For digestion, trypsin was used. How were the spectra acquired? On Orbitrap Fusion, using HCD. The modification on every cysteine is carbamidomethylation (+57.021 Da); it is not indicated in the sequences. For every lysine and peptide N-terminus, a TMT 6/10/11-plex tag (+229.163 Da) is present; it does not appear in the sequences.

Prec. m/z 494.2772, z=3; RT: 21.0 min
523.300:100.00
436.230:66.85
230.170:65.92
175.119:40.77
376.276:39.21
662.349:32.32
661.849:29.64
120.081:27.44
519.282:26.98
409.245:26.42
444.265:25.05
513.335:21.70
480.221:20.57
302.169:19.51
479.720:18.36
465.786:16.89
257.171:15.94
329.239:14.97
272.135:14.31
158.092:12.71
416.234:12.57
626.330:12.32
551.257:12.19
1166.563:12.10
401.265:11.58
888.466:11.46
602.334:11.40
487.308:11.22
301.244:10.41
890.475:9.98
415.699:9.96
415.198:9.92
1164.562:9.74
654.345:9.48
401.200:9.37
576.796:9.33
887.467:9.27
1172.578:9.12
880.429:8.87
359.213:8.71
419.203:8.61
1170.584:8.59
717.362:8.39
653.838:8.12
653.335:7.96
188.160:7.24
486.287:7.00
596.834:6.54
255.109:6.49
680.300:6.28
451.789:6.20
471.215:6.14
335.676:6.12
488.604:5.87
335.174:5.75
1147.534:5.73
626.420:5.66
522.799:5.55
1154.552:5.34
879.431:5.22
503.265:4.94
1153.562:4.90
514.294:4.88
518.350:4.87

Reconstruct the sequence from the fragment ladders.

A neutral mass of 1479.810 Da follows from the precursor at m/z 494.2772 with charge 3+.

y ladder, read from the C-terminal end, beginning with water plus a proton (19.018):
y1 175.119: +156.101 = R
y3 436.230: +261.111 = possibly F + N
y4 551.257: +115.027 = D
y5 680.300: +129.043 = E
From the final y ion to the whole peptide (MH+): 800.52 = unidentified residues

b ions: N-terminus first, starting mass one proton (1.007):
b1 329.239: +328.232 = V with the terminal +229.16
b2 444.265: +115.026 = D

Given the precursor mass, the b ion at 444.265 and the y ion at 680.300 break bonds that are 357.26 apart: K(+229.16)

That gives VDKED(261.111 Da)R; these steps do not settle the rest.

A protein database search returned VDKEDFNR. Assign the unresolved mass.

Gap 261.111 -> FN (261.111)
Peptide mass: 1479.809 Da (calculated).

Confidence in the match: very strong
Matched peaks:
  120.081 imm(F)
  158.092 y1-NH3+
  175.119 y1+
  230.170 cleaved tag
  272.135 y2-NH3+
  301.244 a1+
  329.239 b1+
  401.265 b3++
  419.203 y3-NH3+
  436.230 y3+
  444.265 b2+
  465.786 b4++
  487.308 int(KE)
  488.604 precursor-NH3+++
  514.294 b5-H2O++
  519.282 y6++
  523.300 b5++
  551.257 y4+
  576.796 y7++
  596.834 b6++
  602.334 int(DKE)
  680.300 y5+
  717.362 int(DKED)